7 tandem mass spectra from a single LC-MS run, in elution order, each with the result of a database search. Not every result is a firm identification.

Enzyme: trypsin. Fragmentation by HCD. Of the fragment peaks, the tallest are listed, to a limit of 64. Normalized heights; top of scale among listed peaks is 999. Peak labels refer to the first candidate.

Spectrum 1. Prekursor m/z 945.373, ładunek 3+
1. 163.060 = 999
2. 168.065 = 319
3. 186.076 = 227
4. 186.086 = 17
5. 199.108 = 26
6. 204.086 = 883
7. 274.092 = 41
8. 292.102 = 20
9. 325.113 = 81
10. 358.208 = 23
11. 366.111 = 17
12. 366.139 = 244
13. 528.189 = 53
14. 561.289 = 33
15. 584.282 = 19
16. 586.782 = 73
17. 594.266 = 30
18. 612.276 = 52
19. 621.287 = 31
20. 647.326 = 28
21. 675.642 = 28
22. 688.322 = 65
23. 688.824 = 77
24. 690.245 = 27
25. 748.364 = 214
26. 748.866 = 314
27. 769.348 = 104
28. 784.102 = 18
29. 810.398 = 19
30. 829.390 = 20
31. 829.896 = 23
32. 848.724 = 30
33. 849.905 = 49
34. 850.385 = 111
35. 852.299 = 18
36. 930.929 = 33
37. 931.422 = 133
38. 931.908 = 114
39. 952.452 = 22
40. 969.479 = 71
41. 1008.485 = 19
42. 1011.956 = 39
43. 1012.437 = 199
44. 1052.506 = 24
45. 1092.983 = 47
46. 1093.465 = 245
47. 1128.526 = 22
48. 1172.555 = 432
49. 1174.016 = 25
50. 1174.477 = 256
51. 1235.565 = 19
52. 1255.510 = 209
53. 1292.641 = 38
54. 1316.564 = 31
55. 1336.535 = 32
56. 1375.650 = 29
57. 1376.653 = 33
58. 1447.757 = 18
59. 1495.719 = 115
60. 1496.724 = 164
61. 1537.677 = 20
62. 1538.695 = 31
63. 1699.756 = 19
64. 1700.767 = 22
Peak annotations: 358.21 is y(3)+ +PNK | 199.11 is b(2)+ +TP | 612.28 is b(5)+ +EFH | 594.27 is b(5)-H2O+ | 584.28 is a(5)+ | 168.07 is HexNAc-2H2O | 186.08 is HexNAc-H2O | 204.09 is HexNAc | 366.14 is HexHexNAc | 528.19 is Hex2HexNAc | 586.78 is Y1++ | 688.32 is Y2++ | 769.35 is Y3++ | 850.39 is Y4++ | 969.48 is Y0+ | 1172.56 is Y1+ | 1375.65 is Y2+ | 1537.68 is Y3+ | 1699.76 is Y4+ | 688.82 is Y2++ isotope | 1376.65 is Y2+ isotope | 1700.77 is Y4+ isotope
Top hit: TPEFHPNK, glycosylated (about 1865 Da of glycan, composition uncertain) [90%]
Precursor neutral mass: 2833.097 Da

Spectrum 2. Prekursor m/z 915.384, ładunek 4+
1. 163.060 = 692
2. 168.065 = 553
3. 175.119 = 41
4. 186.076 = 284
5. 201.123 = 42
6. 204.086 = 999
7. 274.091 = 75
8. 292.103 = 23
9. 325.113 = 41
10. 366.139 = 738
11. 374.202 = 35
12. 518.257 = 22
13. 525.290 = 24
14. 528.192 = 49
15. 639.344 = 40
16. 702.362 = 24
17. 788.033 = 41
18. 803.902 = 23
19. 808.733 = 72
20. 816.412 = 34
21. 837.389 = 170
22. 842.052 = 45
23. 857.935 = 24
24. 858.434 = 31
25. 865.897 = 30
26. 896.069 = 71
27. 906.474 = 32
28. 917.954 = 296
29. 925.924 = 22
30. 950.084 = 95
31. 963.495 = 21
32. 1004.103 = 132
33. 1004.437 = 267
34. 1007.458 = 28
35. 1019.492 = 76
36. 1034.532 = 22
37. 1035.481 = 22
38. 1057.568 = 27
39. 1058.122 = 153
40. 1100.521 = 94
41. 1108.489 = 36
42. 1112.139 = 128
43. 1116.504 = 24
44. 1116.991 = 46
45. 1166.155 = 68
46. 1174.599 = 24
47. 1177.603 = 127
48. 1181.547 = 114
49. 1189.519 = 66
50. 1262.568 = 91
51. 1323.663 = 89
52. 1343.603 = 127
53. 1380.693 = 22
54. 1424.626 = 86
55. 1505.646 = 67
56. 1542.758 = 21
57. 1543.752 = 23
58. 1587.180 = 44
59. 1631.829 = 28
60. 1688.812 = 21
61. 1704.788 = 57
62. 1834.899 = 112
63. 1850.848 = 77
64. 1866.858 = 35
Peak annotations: 175.12 is y(1)+ +R | 525.29 is y(4)+ +HNV | 518.26 is y(9)++ | 702.36 is y(13)++ | 201.12 is a(2)+ | 168.07 is HexNAc-2H2O | 186.08 is HexNAc-H2O | 204.09 is HexNAc | 366.14 is HexHexNAc | 528.19 is Hex2HexNAc | 788.03 is Y4+++ | 816.41 is Y0++ | 842.05 is Y5+++ | 917.95 is Y1++ | 1019.49 is Y2++ | 1100.52 is Y3++ | 1181.55 is Y4++ | 1262.57 is Y5++ | 1631.83 is Y0+ | 1834.90 is Y1+
Top hit: DLGPTLANSTHHNVR plus an N-glycan near 2027 Da; its composition is open [90%]
Precursor neutral mass: 3657.507 Da

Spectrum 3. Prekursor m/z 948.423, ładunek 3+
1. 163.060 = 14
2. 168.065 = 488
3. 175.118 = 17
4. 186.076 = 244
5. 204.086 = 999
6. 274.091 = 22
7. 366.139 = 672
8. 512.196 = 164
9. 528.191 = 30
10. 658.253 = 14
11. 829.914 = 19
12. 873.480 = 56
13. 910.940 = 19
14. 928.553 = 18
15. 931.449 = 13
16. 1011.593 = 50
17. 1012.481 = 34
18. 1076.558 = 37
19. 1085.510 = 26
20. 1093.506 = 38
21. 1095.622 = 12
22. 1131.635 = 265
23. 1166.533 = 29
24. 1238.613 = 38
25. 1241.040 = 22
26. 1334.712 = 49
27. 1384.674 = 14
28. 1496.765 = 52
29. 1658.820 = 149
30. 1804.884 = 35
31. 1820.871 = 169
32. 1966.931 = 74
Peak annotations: no ion series assigned
Top hit: none found
Precursor neutral mass: 2842.247 Da

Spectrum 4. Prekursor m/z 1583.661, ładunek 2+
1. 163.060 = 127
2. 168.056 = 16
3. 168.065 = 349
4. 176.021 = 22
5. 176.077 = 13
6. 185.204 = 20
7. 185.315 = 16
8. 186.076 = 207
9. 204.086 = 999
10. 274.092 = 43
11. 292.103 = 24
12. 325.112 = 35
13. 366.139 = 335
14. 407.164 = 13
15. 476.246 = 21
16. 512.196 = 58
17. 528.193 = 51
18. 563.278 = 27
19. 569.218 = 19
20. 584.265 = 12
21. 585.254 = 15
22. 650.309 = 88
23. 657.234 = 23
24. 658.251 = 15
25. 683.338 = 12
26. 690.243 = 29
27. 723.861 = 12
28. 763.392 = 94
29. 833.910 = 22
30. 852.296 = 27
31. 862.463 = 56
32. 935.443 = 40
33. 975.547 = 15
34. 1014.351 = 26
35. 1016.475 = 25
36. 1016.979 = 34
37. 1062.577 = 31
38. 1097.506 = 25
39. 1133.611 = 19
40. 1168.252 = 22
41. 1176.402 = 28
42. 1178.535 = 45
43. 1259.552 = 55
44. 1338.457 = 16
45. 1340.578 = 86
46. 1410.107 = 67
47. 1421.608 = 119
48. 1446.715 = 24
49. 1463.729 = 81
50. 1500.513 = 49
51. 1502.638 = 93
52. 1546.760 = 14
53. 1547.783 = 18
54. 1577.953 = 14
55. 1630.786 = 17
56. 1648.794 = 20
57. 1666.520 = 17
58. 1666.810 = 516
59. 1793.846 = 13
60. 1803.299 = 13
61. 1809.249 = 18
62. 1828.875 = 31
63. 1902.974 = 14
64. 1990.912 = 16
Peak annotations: 476.25 is y(4)+ | 563.28 is y(5)+ +S | 650.31 is y(6)+ +S | 763.39 is y(7)+ +L | 862.46 is y(8)+ +V | 975.55 is y(9)+ +L | 1062.58 is y(10)+ +S | 1133.61 is y(11)+ +A | 584.27 is b(6)-H2O+ | 585.25 is b(6)-NH3+ | 683.34 is b(7)-H2O+ | 168.07 is HexNAc-2H2O | 186.08 is HexNAc-H2O | 204.09 is HexNAc | 366.14 is HexHexNAc | 528.19 is Hex2HexNAc | 833.91 is Y1++ | 935.44 is Y2++ | 1016.48 is Y3++ | 1097.51 is Y4++ | 1178.54 is Y5++ | 1463.73 is Y0+ | 1666.81 is Y1+ | 1016.98 is Y3++ isotope
Top hit: SENASLVLSSSNQK with an N-glycan of about 1703 Da, composition not settled [90%]
Precursor neutral mass: 3165.307 Da

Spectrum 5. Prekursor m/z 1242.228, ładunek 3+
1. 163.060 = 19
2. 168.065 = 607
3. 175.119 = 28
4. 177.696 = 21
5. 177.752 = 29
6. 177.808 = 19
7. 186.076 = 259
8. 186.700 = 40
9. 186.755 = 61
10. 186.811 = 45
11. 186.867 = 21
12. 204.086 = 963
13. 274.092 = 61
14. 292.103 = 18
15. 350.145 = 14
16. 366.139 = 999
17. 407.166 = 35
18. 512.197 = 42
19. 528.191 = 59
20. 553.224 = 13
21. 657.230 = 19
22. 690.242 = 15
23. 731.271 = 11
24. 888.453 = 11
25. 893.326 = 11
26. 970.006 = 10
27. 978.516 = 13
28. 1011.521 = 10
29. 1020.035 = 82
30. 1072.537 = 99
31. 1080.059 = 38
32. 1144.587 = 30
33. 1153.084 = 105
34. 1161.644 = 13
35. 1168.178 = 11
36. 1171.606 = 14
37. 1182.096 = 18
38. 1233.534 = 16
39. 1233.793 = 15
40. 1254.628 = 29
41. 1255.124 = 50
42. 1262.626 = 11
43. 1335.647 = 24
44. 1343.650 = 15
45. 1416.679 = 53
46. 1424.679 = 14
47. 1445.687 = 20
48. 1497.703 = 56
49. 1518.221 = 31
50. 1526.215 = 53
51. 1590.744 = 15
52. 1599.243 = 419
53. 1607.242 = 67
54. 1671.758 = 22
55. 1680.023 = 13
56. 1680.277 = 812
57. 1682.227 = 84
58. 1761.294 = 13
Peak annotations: 175.12 is y(1)+ +R | 888.45 is y(9)+ | 1072.54 is y(11)+ +PS | 1171.61 is y(12)+ +V | 168.07 is HexNAc-2H2O | 186.08 is HexNAc-H2O | 204.09 is HexNAc | 366.14 is HexHexNAc | 512.20 is HexHexNAcFuc | 528.19 is Hex2HexNAc | 978.52 is Y0++ | 1080.06 is Y1++ | 1153.08 is Y1+Fuc++ | 1254.63 is Y2+Fuc++ | 1262.63 is Y3++ | 1343.65 is Y4++ | 1424.68 is Y5++ | 1255.12 is Y2+Fuc++ isotope
Top hit: RANTSALAVPSPVSNSASAR plus an N-glycan near 1769 Da; its composition is open [90%]
Precursor neutral mass: 3723.662 Da

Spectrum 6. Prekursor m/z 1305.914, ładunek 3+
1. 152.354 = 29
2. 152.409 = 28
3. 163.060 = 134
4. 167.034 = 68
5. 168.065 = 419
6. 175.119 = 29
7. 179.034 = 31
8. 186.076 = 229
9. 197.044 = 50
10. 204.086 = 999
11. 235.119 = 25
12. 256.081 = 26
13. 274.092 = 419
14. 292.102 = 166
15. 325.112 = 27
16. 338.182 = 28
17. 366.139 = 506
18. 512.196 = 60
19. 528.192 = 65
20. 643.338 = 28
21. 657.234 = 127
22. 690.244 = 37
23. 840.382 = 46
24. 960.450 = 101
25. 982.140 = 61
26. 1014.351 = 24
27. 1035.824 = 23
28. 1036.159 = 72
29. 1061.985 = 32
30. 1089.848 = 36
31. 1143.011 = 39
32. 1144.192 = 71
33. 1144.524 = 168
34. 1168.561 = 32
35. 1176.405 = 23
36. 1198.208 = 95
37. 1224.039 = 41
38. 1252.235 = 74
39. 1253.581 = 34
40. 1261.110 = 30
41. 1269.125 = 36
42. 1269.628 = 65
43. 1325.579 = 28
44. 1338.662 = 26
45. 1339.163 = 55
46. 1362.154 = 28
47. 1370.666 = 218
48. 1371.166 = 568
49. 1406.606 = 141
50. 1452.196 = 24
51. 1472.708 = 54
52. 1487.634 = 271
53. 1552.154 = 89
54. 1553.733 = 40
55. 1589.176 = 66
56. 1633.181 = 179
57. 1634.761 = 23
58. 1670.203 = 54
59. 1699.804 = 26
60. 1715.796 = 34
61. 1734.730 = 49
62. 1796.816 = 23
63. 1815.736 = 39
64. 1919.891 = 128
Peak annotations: no ion series assigned
Top hit: unassigned
Precursor neutral mass: 3914.720 Da

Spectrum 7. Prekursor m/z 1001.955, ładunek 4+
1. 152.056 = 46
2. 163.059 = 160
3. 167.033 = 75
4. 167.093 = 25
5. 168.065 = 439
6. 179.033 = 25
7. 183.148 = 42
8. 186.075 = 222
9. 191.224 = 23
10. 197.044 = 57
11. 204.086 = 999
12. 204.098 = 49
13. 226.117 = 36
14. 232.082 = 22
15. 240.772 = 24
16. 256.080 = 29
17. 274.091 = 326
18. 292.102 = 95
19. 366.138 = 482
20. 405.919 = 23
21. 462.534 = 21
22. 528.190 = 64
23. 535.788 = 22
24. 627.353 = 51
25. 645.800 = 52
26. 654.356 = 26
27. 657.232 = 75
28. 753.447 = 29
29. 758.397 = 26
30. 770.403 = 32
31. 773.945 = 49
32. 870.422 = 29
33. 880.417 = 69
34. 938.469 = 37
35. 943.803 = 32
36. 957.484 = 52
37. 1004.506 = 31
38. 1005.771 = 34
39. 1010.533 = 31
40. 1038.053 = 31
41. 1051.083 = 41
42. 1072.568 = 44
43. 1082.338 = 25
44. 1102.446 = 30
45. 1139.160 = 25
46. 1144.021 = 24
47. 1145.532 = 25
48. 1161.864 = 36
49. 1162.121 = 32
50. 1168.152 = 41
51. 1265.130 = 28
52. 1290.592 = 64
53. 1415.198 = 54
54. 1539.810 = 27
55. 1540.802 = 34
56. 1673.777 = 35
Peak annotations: 1162.12 is y(22)++ | 627.35 is b(6)+ | 758.40 is b(7)+ +M | 957.48 is b(9)+ +QA | 1539.81 is b(15)+ | 168.07 is HexNAc-2H2O | 186.08 is HexNAc-H2O | 204.09 is HexNAc | 366.14 is HexHexNAc | 528.19 is Hex2HexNAc | 880.42 is Y5++++ | 943.80 is Y1+++ | 1415.20 is Y1++ | 226.12 is int PQ | 1540.80 is b(15)+ isotope
Top hit: MATPLLMQALPMGALPQGPM(ox)QNATK plus an N-glycan near 1378 Da; its composition is open [90%]
Precursor neutral mass: 4003.791 Da